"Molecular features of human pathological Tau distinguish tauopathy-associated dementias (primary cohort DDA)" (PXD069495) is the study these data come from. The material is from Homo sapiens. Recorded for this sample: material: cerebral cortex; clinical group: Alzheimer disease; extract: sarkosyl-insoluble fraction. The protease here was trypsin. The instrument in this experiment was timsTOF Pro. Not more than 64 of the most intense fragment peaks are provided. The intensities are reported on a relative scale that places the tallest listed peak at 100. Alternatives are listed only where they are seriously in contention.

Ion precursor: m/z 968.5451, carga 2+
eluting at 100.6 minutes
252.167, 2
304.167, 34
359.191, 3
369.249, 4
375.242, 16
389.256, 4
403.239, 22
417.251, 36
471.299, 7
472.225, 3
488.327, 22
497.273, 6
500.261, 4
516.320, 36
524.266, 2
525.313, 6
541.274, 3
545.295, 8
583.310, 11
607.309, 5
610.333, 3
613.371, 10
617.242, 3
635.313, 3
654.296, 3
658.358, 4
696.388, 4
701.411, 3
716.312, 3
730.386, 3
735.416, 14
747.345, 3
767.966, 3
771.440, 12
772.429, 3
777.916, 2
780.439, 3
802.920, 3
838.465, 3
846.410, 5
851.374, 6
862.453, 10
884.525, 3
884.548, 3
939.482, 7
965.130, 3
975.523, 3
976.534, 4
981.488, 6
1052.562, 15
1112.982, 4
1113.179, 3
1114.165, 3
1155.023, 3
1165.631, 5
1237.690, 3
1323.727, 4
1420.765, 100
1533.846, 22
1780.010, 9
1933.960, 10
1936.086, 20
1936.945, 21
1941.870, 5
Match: VGFVLPSAIINEISFTTK (very strong)
Modifications: none
Explained intensity: 66%
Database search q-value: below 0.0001
Residues whose order the peaks leave open: V1-G2, S7-A8, N11-E12, S14-K18
Annotation:
y13 1420.765
b5 516.320
internal GFVL 417.251
b3 304.167
y14 1533.846
a5 488.327
b4 403.239
prec 1936.086
a4 375.242
y9 1052.562
b8 771.440
y5 583.310
b6 613.371
y16 1780.010
y8 939.482
y10 1165.631
y12 1323.727
y6 696.388
y11-NH3++ 610.333
b9 884.525